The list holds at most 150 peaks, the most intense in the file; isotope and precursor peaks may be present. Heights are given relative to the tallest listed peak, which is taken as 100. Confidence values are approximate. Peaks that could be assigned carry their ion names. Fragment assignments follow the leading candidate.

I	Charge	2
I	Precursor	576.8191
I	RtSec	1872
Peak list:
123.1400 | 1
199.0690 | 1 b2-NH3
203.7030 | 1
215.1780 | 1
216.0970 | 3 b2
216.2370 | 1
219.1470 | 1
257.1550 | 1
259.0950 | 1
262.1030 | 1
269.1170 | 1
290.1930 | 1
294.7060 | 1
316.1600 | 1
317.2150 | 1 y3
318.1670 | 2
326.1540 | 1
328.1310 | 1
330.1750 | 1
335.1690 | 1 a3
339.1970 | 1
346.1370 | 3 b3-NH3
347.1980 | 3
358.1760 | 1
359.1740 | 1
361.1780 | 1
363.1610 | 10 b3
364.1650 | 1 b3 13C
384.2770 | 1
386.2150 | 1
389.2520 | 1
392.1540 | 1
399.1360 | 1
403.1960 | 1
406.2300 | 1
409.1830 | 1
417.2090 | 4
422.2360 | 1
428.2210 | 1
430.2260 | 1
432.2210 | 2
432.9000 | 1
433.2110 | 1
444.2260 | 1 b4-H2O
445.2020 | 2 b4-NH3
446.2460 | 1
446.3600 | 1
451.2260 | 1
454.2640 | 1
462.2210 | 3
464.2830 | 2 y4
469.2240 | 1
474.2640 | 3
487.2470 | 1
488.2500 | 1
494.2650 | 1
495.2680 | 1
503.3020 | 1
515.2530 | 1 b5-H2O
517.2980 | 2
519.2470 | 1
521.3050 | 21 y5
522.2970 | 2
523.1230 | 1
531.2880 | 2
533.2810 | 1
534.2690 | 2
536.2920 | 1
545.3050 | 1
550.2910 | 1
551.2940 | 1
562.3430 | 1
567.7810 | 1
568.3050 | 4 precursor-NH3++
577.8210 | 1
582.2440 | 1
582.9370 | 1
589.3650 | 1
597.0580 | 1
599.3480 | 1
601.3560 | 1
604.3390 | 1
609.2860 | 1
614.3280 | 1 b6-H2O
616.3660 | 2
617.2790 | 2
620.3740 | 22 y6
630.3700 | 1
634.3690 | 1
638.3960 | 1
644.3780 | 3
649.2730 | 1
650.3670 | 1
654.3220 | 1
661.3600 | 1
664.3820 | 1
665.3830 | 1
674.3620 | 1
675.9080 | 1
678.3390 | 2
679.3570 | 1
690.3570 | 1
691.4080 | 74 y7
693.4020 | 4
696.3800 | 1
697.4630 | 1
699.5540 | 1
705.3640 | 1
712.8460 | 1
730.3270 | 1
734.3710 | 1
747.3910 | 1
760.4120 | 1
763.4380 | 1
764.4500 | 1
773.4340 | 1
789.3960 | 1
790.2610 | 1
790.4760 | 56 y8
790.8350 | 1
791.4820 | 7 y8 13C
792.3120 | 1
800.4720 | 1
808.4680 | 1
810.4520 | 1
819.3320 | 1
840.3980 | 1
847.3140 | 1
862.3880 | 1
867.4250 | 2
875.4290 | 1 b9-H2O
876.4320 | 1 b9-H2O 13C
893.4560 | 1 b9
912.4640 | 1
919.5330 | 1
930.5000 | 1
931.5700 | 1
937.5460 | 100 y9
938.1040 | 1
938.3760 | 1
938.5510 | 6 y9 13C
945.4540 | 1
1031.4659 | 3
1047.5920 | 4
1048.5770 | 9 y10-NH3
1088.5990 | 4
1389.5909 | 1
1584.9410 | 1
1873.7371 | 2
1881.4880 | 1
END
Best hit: SQFVAVGFGIK, 0.99
PTMs: none | Chemical formula: C55H85N13O14 | Calculated mass: 1151.6339 Da | Precursor error: -8.9 ppm | Cleavages seen: 8 of 10 | Protein: Elongation factor 1-beta (PDIGIT_LOCUS971, A0A9W4U0U8) | Taxon: Periconia digitata | Observed mass: 1151.624 Da | Order not fixed by the main ion series: S1-Q2, I10-K11

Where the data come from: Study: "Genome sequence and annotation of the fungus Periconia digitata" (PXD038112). Species: Periconia digitata. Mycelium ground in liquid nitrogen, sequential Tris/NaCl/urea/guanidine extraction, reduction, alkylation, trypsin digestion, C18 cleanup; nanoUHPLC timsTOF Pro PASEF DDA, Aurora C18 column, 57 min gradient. Recorded for this sample: strain: Y3 (CNCM I-4278); material: mycelium. Digestion enzyme: trypsin. Recorded on timsTOF Pro.